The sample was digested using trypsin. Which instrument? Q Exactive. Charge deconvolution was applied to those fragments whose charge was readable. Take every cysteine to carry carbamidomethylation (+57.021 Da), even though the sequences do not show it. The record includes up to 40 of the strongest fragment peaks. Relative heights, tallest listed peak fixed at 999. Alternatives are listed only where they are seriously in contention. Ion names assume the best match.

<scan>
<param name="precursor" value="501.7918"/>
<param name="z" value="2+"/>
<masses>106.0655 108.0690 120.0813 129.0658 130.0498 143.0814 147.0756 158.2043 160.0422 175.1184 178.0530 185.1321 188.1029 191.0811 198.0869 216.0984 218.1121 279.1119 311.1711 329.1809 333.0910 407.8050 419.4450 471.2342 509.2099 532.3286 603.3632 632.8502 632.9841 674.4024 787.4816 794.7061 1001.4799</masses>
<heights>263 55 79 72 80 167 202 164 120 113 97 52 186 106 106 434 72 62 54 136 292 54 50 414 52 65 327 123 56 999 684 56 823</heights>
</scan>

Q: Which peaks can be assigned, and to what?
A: y6 = 674.4024; y7 = 787.4816; b2 = 216.0984; y5 = 603.3632; a2 = 188.1029; internal-AA = 143.0814; b3 = 329.1809; y1 = 175.1184; b2-H2O = 198.0869; y4 = 532.3286; b3-H2O = 311.1711

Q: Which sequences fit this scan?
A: {"NTLAAMLIR": "99%"}

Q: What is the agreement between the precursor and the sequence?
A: The calculated m/z equals 501.7919; accordingly, the error equals -0.1 ppm.

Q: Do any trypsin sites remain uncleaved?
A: Zero missed sites.

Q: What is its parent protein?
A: Bifunctional ligase/repressor BirA (birA, P06709, Escherichia coli), residues 236 to 244.

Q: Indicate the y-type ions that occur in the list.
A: y1, y4, y5, y6 and y7.